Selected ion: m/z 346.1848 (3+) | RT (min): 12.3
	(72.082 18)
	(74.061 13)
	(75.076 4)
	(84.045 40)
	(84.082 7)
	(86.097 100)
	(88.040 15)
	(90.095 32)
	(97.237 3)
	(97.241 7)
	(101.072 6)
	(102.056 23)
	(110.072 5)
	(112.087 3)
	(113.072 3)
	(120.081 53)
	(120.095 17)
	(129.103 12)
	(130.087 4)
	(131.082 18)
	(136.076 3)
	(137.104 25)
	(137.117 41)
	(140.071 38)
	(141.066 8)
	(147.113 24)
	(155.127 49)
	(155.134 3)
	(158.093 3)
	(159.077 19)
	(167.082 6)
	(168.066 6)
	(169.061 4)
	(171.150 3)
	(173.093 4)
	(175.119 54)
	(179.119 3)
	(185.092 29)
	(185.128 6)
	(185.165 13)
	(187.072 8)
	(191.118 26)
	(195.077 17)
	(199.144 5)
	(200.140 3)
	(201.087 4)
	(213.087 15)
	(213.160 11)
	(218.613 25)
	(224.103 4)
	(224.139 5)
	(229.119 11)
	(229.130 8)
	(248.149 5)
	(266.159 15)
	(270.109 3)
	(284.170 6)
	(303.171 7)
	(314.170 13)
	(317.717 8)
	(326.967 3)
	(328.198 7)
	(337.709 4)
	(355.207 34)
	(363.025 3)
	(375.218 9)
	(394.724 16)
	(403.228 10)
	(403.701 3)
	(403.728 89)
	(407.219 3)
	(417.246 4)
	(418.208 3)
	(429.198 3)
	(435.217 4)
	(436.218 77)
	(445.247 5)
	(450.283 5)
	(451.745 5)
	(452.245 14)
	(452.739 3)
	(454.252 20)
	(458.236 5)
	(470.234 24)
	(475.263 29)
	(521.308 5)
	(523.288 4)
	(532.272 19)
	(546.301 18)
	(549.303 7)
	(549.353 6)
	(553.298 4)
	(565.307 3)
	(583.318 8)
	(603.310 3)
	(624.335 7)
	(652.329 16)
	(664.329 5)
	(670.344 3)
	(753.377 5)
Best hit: ETGR[Label:13C(6)15N(4)]LDAEK[Label:13C(6)15N(2)] (prob. 0.99)
Formula: C29[13C]12H71N7[15N]6O17; Theoretical neutral mass: 1035.5316 Da; Precursor mass error: +1.0 ppm; Explained intensity: 46%; Bonds covered: 8 of 8; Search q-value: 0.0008; From protein: RE66761p (Tom70, Q8MT29); Species: Drosophila melanogaster
Explained peaks: 155.13 (y1); 284.17 (y2); 355.21 (y3); 470.23 (y4); 583.32 (y5); 375.22 (y6 2+); 403.73 (y7 2+); 454.25 (y8 2+); 303.17 (y8 3+); 753.38 (b7); 137.12 (y1-H2O); 266.16 (y2-H2O); 565.31 (y5-H2O); 394.72 (y7-H2O 2+); 445.25 (y8-H2O 2+); 213.09 (b2-H2O); 270.11 (b3-H2O); 436.22 (b4-H2O); 218.61 (b4-H2O 2+); 549.30 (b5-H2O); 664.33 (b6-H2O); 102.06 (a1); 429.20 (int LDAE); 74.06 (imm T); 84.05 (imm E-H2O); 86.10 (imm L/I); 88.04 (imm D)

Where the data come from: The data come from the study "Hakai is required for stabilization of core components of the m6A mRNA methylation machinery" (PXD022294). Source organism: Drosophila melanogaster. Recorded for this sample: strain: S2R+; material: cells; silac mix: Hakai knockdown (heavy) vs lacZ control knockdown (light), forward. The digest was prepared with trypsin. These are HCD spectra acquired on Q Exactive Plus.